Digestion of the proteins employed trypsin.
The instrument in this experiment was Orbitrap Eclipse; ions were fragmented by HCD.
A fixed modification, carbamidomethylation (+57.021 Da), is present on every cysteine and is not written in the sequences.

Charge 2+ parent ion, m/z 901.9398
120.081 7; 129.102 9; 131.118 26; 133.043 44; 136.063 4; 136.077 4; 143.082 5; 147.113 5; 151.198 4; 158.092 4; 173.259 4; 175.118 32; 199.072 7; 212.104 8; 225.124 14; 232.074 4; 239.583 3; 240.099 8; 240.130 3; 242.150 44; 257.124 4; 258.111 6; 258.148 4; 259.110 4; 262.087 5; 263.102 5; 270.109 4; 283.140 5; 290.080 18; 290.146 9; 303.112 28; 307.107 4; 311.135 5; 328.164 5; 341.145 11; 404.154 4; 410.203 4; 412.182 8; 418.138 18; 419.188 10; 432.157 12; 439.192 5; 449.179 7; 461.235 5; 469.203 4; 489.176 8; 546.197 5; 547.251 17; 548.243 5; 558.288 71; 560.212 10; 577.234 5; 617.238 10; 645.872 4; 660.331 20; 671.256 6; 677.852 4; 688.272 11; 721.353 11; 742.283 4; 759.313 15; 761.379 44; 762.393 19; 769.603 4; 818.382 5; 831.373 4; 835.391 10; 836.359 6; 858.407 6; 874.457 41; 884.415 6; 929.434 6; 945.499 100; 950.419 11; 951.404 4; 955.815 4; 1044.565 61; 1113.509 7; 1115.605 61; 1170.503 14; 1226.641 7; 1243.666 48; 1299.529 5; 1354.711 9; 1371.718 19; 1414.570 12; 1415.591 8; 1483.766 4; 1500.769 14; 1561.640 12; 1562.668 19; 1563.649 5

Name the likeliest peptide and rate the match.
AACEQQAVALTLQEDR
Assignment confidence: 99%

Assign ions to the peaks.
y1 +R 175.118
y2 +D 290.146
y3 +E 419.188
y4 +Q 547.251
y5 +L 660.331
y6 +T 761.379
y7 +L 874.457
y8 +A 945.499
y9 +V 1044.565
y10 +A 1115.605
y11 +Q 1243.666
y12 +Q 1371.718
y13 +E 1500.769
b2 +AA 143.082
b3 +C 303.112
b4 +E 432.157
b5 +Q 560.212
b6 +Q 688.272
b7 +A 759.313
y1-NH3 158.092
y11-NH3 1226.641
y12-NH3 1354.711
y12-NH3++ 677.852
b6-NH3 671.256
b7-NH3 742.283
int. AC 232.074
int. QQ 257.124
int. CE-CO 262.087
int. CE 290.080
int. QQA 328.164
int. CEQ 418.138
int. ACEQ 489.176
int. CEQQ 546.197
immonium C(cam) 133.043
Likely co-fragmented peptide: IQFDEGYDNYPGQEK (2+), giving y1 147.113, b2 242.150, y4 461.235, y5 558.288, y6 721.353, y7 835.391, y8 950.419, y10 1170.503, y12 1414.570, y13 1561.640